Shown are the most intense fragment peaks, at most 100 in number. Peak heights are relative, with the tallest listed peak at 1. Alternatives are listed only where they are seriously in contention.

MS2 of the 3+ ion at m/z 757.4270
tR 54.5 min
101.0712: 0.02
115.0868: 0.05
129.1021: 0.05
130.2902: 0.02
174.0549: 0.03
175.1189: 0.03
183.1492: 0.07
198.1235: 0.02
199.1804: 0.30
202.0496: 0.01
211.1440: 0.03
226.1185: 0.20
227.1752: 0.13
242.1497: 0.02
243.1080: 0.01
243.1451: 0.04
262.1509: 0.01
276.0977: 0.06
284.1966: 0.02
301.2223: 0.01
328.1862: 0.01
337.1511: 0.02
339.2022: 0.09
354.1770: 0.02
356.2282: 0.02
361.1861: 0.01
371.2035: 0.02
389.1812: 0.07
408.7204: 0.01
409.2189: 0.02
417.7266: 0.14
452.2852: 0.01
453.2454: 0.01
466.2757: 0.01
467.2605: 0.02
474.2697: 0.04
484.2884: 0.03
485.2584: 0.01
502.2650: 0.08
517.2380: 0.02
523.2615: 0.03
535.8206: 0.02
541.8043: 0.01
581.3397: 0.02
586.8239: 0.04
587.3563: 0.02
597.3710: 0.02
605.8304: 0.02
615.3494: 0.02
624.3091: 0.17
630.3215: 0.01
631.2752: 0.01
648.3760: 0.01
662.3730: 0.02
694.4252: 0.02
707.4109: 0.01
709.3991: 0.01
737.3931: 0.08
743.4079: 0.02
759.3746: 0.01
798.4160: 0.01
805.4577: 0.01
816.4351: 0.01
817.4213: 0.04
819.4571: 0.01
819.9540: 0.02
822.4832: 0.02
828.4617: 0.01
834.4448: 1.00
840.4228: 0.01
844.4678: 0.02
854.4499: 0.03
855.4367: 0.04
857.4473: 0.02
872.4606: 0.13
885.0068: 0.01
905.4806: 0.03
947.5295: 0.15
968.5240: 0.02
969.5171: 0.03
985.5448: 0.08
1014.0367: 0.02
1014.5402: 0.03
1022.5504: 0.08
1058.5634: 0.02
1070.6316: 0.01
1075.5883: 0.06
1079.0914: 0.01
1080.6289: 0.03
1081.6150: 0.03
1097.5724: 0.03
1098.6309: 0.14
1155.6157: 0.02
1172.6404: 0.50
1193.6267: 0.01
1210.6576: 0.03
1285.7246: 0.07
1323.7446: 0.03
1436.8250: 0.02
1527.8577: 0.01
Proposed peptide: LLGW(+31.99)IQNKLPQLPITNFSR 90%
Elemental formula: C105H168N28O28; Explained intensity: 82%; From protein: Filamin-A (FLNA, P21333)
Peak labels: [(101.0712, "immonium Q"), (175.1189, "y1"), (183.1492, "internal LP-CO"), (198.1235, "internal PQ-CO"), (199.1804, "a2"), (211.1440, "internal LP"), (226.1185, "internal PQ"), (227.1752, "b2"), (242.1497, "internal IQ"), (243.1080, "internal QN"), (243.1451, "internal NK"), (262.1509, "y2"), (276.0977, "internal GW(+31.99)"), (284.1966, "b3"), (339.2022, "internal LPQ"), (356.2282, "internal NKL"), (371.2035, "internal QNK"), (389.1812, "internal LGW(+31.99)"), (408.7204, "y7-H2O²⁺"), (409.2189, "y3"), (417.7266, "y7²⁺"), (452.2852, "internal LPQL"), (474.2697, "y8²⁺"), (484.2884, "internal IQNK"), (502.2650, "b4"), (517.2380, "internal GW(+31.99)IQ"), (523.2615, "y4"), (586.8239, "y10²⁺"), (587.3563, "a5"), (615.3494, "b5"), (624.3091, "y5"), (662.3730, "b11²⁺"), (707.4109, "y12²⁺"), (737.3931, "y6"), (743.4079, "b6"), (816.4351, "y7-H2O"), (817.4213, "y7-NH3"), (819.4571, "y14-H2O²⁺"), (819.9540, "y14-NH3²⁺"), (828.4617, "y14²⁺"), (834.4448, "y7"), (840.4228, "b7-NH3"), (857.4473, "b7"), (885.0068, "y15²⁺"), (947.5295, "y8"), (968.5240, "b8-NH3"), (985.5448, "b8"), (1014.0367, "y17-NH3²⁺"), (1014.5402, "y17-NH3²⁺ isotope"), (1022.5504, "y17²⁺"), (1058.5634, "y9-NH3"), (1070.6316, "a9"), (1075.5883, "y9"), (1079.0914, "y18²⁺"), (1098.6309, "b9"), (1155.6157, "y10-NH3"), (1172.6404, "y10"), (1285.7246, "y11"), (1323.7446, "b11"), (1436.8250, "b12"), (1527.8577, "y13")]

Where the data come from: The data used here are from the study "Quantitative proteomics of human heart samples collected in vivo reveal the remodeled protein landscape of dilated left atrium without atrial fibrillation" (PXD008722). Organism: Homo sapiens. Experimental condition: material: right atrium biopsy; clinical group: mitral valve regurgitation; fraction: 8. The digest was prepared with trypsin. Recorded with HCD fragmentation (instrument: Q Exactive).